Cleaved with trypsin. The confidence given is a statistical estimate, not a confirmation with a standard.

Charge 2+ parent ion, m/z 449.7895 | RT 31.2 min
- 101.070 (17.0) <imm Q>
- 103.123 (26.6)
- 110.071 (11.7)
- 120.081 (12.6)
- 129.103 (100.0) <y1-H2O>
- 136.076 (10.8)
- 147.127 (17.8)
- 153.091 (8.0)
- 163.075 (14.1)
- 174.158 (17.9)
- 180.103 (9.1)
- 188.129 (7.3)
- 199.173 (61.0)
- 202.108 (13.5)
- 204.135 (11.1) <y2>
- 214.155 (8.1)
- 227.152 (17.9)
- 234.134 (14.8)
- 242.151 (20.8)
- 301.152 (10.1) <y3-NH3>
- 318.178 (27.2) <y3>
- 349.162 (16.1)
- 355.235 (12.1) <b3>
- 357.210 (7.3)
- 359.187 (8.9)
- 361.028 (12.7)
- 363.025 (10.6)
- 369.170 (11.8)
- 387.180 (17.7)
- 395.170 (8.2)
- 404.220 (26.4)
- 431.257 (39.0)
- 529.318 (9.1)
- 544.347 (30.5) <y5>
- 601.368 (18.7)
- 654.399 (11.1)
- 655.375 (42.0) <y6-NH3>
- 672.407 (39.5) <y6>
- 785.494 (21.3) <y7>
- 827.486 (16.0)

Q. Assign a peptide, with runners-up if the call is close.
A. {"ILQILNGK": "99%"}